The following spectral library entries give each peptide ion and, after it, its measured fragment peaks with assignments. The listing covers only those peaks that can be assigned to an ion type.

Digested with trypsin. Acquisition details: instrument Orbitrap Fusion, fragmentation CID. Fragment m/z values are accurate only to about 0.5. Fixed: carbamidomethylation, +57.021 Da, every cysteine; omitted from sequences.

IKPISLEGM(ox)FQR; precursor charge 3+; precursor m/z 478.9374
214.14	229	a2
242.26	245	b2
299.37	76	y4^2+
303.35	135	y2
327.65	350	y5^2+
391.41	328	b7^2+
419.96	85	b8^2+
448.75	207	y7^2+
450.37	336	y3
451.38	112	y3 13C
452.46	147	b4
597.30	999	y4
630.98	127	b11^2+
652.38	211	b6
653.44	100	b6 13C
654.35	657	y5
655.29	164	y5 13C
661.39	124	y11^2+
781.54	174	b7
783.31	234	y6
784.34	94	y6 13C
Estimated confidence: good, 95%

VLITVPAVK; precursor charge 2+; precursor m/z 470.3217
185.19	182	a2
213.16	372	b2
326.32	122	b3
364.38	191	y7^2+
414.24	71	y4
415.24	20	y4 13C
421.01	28	y8^2+
427.34	62	b4
428.23	10	b4 13C
461.49	117	parent-H2O^2+
508.35	27	b5-H2O
513.33	96	y5
514.44	23	y5 13C
526.32	34	b5
614.39	417	y6
615.40	132	y6 13C
727.53	999	y7
728.48	321	y7 13C
840.55	23	y8
Estimated confidence: firm, 99%